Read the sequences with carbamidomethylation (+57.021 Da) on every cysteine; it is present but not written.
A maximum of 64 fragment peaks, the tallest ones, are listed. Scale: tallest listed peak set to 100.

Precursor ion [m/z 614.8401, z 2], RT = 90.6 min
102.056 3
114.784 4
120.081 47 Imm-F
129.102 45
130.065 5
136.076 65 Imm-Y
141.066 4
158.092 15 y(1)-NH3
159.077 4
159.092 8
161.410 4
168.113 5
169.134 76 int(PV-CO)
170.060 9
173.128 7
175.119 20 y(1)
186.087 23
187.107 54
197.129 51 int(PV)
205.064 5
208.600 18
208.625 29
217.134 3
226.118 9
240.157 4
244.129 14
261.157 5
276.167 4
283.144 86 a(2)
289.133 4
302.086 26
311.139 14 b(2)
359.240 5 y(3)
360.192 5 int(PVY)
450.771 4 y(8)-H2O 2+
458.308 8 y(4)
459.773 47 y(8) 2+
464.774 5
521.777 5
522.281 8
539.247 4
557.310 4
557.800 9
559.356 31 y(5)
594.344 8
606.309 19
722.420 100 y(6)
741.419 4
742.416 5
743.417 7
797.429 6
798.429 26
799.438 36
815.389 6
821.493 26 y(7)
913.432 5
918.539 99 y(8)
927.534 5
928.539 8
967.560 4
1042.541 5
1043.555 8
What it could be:
#1 YFPVYTVALR - 99%
Modified residues: none
Chemical formula: C61H89N13O14
Calculated mass: 1227.6652 Da
Precursor mass error: +0.4 ppm
Backbone bonds with an ion: 7 of 9
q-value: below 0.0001
Protein: Uncharacterized protein (BSQ49_02205, A0A3S6QME1)
Organism: Liquorilactobacillus hordei
Precursor neutral mass: 1227.666 Da
Order not fixed by the main ion series: Y1-F2, A8-L9

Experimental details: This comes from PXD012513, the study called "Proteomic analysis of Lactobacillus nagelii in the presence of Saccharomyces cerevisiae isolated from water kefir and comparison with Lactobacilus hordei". Sample details: organism: Liquorilactobacillus hordei; strain: TMW 1.1822; material: whole culture cells; treatment: none (single culture); time: 10 hour; medium: water kefir medium. Proteolysis: trypsin. The measurements used Q Exactive HF as the mass spectrometer and HCD for fragmentation.